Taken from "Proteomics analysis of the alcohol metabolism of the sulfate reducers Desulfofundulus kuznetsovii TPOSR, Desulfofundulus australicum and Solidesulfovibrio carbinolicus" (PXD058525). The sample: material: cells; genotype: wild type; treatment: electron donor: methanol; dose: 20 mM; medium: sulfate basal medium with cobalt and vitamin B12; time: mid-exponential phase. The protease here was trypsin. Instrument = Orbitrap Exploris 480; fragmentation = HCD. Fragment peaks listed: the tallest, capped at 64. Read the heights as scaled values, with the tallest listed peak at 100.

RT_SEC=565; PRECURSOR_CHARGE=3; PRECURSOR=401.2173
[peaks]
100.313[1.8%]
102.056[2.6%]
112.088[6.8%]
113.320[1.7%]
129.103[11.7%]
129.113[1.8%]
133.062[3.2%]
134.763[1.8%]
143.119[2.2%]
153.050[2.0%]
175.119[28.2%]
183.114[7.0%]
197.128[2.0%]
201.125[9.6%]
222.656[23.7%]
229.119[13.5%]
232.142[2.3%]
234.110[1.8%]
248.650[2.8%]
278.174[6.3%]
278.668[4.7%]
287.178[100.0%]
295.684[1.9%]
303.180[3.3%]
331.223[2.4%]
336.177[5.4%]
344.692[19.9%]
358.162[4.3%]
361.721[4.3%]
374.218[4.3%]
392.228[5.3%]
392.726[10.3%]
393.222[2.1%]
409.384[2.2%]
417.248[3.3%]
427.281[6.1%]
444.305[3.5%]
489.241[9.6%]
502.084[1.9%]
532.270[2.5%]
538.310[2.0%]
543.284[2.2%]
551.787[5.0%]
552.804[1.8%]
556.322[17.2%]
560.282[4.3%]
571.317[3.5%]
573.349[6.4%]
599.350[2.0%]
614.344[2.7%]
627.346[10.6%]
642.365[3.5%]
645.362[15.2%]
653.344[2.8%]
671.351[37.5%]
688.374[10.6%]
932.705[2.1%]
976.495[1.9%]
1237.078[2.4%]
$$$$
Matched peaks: 175.12: y1 +R, 232.14: y2 +G, 303.18: y3 +A, 374.22: y4 +A, 489.24: y5 +D, 560.28: y6 +A, 551.79: y11(2+), 571.32: b5, 642.37: b6 +A, 543.28: y11-NH3(2+), 102.06: E immonium, 112.09: R-NH3 immonium, 129.11: R immonium
Peptide candidates:
1. VSRVEAADAAGR - 90%
PTMs: none; Elemental formula: C48H84N18O18; Calculated monoisotopic mass: 1200.6211 Da; Precursor mass error: +7.5 ppm; Cleavages seen: 8 of 11; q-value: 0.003; Source protein: Multifunctional 2',3'-cyclic-nucleotide 2'-phosphodiesterase/5'-nucleotidase/3'-nucleotidase (C3Y92_01290, A0A4P6HHW5); Position in protein: 456-467; Measured neutral mass: 1200.630 Da; Order not fixed by the main ion series: S2-E5